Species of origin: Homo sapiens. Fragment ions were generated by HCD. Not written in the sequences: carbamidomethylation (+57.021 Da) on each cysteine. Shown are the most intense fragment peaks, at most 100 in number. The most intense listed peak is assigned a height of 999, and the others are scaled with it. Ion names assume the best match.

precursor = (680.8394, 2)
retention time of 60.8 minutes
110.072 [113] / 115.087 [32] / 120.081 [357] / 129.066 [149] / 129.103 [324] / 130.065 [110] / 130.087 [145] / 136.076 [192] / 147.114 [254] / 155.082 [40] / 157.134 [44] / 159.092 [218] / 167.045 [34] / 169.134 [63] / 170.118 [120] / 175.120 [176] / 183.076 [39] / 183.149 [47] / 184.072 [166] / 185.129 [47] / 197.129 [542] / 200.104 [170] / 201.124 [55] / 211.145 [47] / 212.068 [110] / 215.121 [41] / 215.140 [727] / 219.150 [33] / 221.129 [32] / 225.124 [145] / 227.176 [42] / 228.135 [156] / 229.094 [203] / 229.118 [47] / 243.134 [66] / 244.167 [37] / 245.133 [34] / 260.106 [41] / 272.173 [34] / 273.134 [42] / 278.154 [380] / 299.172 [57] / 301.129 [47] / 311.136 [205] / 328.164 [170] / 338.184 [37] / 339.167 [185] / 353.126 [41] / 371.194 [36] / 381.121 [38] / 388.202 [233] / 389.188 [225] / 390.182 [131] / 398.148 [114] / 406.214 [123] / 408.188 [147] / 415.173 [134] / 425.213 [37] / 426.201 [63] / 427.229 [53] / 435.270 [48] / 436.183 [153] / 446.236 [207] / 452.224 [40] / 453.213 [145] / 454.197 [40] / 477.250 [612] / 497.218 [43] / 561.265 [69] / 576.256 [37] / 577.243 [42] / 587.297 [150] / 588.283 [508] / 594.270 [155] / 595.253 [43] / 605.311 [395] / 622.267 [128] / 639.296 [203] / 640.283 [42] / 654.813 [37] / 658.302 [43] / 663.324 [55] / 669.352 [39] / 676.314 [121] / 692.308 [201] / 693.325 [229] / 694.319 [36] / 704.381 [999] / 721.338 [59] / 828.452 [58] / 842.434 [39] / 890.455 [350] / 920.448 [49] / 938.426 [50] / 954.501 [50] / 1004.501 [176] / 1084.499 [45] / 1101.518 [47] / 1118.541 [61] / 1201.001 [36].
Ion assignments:
  129.103 y1-H2O
  130.087 y1-NH3
  147.114 y1
  159.092 Imm-W
  200.104 int(QA)
  215.140 a2
  225.124 b2-H2O
  228.135 int(IN)
  229.094 int(NN)
  243.134 b2
  260.106 int(QM)
  273.134 int(NW-CO)
  278.154 y2
  299.172 int(VQA)
  301.129 int(NW)
  328.164 int(QAQ)
  339.167 b3-H2O
  388.202 y3-H2O
  389.188 y3-NH3
  406.214 y3
  415.173 int(NNW)
  427.229 int(VQAQ)
  453.213 b4-H2O
  454.197 b4-NH3
  477.250 y4
  588.283 y5-NH3
  605.311 y5
  639.296 b5-H2O
  640.283 b5-NH3
  704.381 y6
  890.455 y7
  938.426 b8-NH3
  1004.501 y8
  1101.518 y9-NH3
  1118.541 y9
Sequence: EINNWVQAQMK
Estimated probability: 0.99
Close rivals: none
Modifications: none | Molecular formula: C59H93N17O18S | Calculated monoisotopic mass: 1359.6605 Da | Precursor mass error: +2.7 ppm | Matched intensity: 57% | Bonds covered: 9 of 10 | Species: Homo sapiens | Precursor neutral mass: 1359.664 Da